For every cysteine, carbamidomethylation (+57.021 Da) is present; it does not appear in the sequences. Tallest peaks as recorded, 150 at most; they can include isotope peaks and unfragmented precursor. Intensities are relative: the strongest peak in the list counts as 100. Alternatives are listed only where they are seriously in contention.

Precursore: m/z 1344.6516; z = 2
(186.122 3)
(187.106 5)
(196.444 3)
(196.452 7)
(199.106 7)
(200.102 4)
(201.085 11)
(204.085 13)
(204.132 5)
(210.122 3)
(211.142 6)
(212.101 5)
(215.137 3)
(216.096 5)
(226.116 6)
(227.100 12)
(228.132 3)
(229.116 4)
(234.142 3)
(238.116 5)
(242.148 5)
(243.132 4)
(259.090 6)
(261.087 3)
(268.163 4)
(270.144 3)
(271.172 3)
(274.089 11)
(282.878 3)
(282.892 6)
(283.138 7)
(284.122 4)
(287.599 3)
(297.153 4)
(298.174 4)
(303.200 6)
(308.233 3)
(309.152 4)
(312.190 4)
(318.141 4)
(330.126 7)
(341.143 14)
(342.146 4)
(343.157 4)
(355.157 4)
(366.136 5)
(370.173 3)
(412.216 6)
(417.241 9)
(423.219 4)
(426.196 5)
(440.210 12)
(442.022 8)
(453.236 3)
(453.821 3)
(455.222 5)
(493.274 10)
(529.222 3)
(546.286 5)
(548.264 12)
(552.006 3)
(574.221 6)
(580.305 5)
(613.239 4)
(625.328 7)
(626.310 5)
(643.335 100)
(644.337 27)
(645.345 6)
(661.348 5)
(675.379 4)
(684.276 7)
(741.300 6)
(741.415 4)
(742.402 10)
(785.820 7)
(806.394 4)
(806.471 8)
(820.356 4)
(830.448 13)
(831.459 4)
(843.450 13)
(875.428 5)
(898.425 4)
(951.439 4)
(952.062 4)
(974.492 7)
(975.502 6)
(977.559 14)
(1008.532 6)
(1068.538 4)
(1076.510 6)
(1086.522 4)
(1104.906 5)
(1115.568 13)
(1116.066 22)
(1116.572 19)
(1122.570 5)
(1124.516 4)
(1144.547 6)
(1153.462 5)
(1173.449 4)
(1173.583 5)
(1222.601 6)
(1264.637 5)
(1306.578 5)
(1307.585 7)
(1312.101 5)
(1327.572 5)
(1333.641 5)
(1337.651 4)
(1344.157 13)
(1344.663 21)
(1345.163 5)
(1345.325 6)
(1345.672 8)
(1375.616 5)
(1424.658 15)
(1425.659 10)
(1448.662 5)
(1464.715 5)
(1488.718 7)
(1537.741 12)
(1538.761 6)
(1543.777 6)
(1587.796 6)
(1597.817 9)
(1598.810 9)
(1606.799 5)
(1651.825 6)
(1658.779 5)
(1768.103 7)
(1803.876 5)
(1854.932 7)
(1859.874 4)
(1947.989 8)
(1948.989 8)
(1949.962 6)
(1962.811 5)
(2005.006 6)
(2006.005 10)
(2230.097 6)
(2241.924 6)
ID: AEEEPGAGPLSLLSDTFMTVPENVGK
Probability correct: 99%
Modified residues: none | Matched intensity: 45%
Fragment assignments: 204.132 (y2), 303.200 (y3), 417.241 (y4), 546.286 (y5), 643.335 (y6), 742.402 (y7), 843.450 (y8), 974.492 (y9), 1222.601 (y11), 1424.658 (y13), 1537.741 (y14), 1947.989 (y18), 2005.006 (y19), 1115.568 (y22²⁺), 201.085 (b2), 330.126 (b3), 613.239 (b6), 684.276 (b7), 741.300 (b8), 951.439 (b10), 1264.637 (b13), 186.122 (y2-H2O), 187.106 (y2-NH3), 625.328 (y6-H2O), 626.310 (y6-NH3), 1333.641 (b14-H2O), 226.116 (internal PGA), 268.163 (internal GPL), 283.138 (internal PGAG), 284.122 (internal EPG), 298.174 (internal PLS), 341.143 (internal PEN), 343.157 (internal ENV), 355.157 (internal EPGA), 440.210 (internal VPEN), 493.274 (internal PGAGPL), 342.146 (internal PEN 13C), 644.337 (y6 13C), 645.345 (y6 13C2), 975.502 (y9 13C), 1116.066 (y22²⁺ 13C), 1116.572 (y22²⁺ 13C2), 1425.659 (y13 13C), 1948.989 (y18 13C), 2006.005 (y19 13C)

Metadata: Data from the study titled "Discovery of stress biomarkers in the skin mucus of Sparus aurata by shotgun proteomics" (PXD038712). Species: Sparus aurata. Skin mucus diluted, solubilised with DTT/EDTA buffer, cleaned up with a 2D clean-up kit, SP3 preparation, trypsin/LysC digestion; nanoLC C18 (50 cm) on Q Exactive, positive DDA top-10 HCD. Experimental condition: material: skin mucus; treatment: hypoxia. The protein sample was treated with trypsin for digestion. The peptides were measured on Q Exactive.